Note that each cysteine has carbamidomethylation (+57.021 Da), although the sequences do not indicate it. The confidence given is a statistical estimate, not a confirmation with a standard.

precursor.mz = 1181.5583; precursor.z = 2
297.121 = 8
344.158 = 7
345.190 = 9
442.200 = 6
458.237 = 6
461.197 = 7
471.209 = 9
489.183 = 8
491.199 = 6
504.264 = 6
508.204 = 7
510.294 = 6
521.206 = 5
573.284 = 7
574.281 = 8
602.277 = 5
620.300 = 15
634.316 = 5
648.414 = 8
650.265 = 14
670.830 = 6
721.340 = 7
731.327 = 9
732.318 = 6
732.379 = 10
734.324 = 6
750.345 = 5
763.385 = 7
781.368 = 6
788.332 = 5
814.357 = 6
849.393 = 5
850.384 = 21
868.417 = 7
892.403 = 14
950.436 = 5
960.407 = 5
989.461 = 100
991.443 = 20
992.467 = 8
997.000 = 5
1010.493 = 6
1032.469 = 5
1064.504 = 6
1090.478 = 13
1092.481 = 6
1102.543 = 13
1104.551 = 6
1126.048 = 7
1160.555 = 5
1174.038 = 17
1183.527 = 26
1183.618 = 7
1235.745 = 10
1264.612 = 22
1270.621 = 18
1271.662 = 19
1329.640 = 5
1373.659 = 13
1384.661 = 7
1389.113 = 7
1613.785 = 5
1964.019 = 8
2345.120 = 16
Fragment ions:
504.264 → y4
732.379 → y6 +VE
892.403 → y7 +C
989.461 → y8 +P
1102.543 → y9 +L
1270.621 → y11 +PA
1384.661 → y12 +N
1613.785 → y14 +TQ
620.300 → b5
850.384 → b7 +ET
1092.481 → b9 +QN
1373.659 → b12 +PAL
602.277 → b5-H2O
731.327 → b6-H2O
344.158 → int. TQN
ID: EVDYLETQNPALPCVELDEK (high)
PTMs: only the fixed ones
Chemical formula: C102H160N24O38S
Calculated mass: 2361.1046 Da
Species: Mus musculus
Measured neutral mass: 2361.102 Da
Order not shown by the fragments: E1-L5, P10-A11, V15-E16, L17-K20

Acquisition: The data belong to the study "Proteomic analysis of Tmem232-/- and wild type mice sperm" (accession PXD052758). Material from Mus musculus was analysed. Experimental condition: material: sperm from caudal epididymis; time: 8 weeks old; multiplexed genotypes: Tmem232 knockout and wild type. The sample was digested using trypsin. MS instrument: timsTOF Pro. Fragment peaks have been charge-reduced to 1+ wherever their charge could be determined.